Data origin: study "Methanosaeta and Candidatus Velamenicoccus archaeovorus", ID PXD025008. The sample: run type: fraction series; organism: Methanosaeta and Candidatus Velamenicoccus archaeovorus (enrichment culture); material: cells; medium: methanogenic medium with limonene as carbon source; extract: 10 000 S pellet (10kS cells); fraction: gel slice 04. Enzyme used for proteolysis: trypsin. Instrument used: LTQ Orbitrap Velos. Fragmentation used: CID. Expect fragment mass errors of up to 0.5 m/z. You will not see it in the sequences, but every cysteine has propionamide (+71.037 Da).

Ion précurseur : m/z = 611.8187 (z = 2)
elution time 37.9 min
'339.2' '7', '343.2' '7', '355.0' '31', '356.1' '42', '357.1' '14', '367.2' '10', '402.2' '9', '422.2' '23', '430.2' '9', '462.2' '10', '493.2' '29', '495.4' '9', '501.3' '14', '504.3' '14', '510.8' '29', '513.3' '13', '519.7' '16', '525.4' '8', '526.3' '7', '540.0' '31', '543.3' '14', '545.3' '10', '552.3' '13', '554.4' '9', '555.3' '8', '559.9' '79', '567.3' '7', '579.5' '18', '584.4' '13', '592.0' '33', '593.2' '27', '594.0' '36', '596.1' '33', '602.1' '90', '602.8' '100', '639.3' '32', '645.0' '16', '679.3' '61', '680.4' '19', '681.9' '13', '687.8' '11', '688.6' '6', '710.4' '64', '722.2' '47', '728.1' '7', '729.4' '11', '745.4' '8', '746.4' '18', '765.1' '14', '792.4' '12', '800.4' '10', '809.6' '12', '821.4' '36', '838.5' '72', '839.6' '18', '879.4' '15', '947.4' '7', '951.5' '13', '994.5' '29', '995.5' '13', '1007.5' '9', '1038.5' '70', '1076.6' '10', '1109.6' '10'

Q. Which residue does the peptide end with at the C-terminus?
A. Lysine, symbol K.

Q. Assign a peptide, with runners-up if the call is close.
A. IASLQASFEEK, high

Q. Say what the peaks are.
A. 356.1 (y6^2), 367.2 (b4-H2O), 495.4 (b5-H2O), 513.3 (b5), 552.3 (y4), 567.3 (b6-NH3), 584.4 (b6), 602.8 (p-H2O^2), 639.3 (y5), 710.4 (y6), 800.4 (b8-H2O), 838.5 (y7), 839.6 (y7 13C), 947.4 (b9), 951.5 (y8), 1038.5 (y9), 1076.6 (b10), 1109.6 (y10)